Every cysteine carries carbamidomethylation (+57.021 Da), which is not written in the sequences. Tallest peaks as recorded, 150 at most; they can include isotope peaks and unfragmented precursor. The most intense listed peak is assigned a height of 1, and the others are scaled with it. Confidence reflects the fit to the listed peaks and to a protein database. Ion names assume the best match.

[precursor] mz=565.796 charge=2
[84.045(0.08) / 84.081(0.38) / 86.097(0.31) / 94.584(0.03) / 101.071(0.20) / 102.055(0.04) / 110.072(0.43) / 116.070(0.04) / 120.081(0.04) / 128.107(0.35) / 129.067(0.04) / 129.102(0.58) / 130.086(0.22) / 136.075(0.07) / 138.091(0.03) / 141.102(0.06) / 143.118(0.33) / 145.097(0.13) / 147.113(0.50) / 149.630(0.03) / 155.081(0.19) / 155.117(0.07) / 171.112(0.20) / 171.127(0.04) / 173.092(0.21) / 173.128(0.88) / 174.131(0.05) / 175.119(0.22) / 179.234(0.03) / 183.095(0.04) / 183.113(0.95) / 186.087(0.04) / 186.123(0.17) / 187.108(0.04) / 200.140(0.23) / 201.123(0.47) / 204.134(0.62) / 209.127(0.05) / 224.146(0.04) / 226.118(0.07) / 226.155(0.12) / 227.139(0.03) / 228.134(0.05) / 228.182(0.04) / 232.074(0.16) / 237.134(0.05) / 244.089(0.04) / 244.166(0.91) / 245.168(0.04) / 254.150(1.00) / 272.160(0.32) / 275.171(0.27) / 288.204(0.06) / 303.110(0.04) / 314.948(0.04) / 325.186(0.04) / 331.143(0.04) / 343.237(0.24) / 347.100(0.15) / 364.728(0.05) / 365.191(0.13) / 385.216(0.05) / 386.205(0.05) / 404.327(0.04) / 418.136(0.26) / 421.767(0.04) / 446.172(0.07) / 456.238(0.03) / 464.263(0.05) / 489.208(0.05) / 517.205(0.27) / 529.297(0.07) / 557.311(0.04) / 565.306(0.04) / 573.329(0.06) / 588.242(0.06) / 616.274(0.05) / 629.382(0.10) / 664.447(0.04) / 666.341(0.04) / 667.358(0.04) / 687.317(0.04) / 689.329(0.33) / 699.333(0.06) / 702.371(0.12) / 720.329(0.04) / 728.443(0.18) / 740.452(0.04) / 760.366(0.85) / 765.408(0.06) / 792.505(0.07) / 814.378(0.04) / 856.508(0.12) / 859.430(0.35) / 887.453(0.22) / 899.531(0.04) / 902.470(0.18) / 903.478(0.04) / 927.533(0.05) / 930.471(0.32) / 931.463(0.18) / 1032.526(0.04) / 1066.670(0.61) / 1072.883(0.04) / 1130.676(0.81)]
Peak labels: 254.15 is b3-H2O | 183.11 is b2-H2O | 244.17 is y2 | 173.13 is a2 | 760.37 is y7 | 129.10 is y1-H2O | 147.11 is y1 | 201.12 is b2 | 84.08 is imm K-NH3 | 859.43 is y8 | 143.12 is internal-AV-CO | 689.33 is y6 | 272.16 is b3 | 930.47 is y9 | 343.24 is y3 | 130.09 is y1-NH3 | 173.09 is internal-TA | 171.11 is internal-AV | 155.08 is internal-TA-H2O | 232.07 is internal-AC | 347.10 is internal-CAD | 145.10 is internal-TA-CO | 226.16 is y2-H2O | 529.30 is y5 | 446.17 is internal-CADV | 174.13 is a2 M+1 | 331.14 is internal-VAC | 245.17 is y2 M+1 | 303.11 is internal-ACA | 227.14 is y2-NH3
Interpretation: VTAVACADVPK, 99%
Mods: only the fixed ones; Calculated mass: 1129.5801 Da; Explained intensity: 54%; Bond coverage: 8 of 10; Observed mass: 1129.577 Da; Order not shown by the fragments: V1-T2, A7-D8

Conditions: The sample was prepared from Verticillium dahliae JR2. The sample: strain: JR2; material: mycelium; medium: simulated xylem medium; time: 2 days; extract: GFP pull-down eluate. Proteins were cut into peptides with trypsin. Recorded on Q Exactive HF. Where isotope peaks gave a fragment's charge, it was converted to its singly charged m/z.